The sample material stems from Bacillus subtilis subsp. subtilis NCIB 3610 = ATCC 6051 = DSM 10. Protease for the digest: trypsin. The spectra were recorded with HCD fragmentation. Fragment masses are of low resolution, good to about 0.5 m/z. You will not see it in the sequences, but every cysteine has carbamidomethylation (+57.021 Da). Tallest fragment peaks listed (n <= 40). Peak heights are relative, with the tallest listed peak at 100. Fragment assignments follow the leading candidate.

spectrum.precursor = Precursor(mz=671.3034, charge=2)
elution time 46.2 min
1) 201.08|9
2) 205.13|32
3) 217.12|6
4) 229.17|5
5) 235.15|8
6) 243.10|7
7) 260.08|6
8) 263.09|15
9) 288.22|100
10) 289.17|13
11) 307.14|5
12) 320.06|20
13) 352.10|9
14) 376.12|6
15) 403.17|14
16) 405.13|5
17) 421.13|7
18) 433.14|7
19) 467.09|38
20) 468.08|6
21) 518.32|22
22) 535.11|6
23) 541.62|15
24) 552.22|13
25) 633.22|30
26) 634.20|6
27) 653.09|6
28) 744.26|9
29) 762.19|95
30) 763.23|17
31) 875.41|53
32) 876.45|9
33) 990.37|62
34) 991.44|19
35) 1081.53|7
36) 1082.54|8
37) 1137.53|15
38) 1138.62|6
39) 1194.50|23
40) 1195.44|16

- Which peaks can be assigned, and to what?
  288.22 [y2 +IR] | 403.17 [y3 +D] | 518.32 [y4 +D] | 633.22 [y5 +D] | 762.19 [y6 +E] | 875.41 [y7 +I] | 990.37 [y8 +D] | 1137.53 [y9 +F] | 1194.50 [y10 +G] | 205.13 [b2 +FG] | 352.10 [b3 +F] | 467.09 [b4 +D] | 744.26 [y6-H2O] | 552.22 [a5] | 468.08 [b4 isotope] | 634.20 [y5 isotope] | 763.23 [y6 isotope] | 876.45 [y7 isotope] | 991.44 [y8 isotope] | 1138.62 [y9 isotope] | 1195.44 [y10 isotope]

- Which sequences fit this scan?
  FGFDIEDDDIR
Reliability: 0.99

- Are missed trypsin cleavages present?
  No, none.

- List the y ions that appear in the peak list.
  y2, y3, y4, y5, y6, y7, y8, y9 and y10.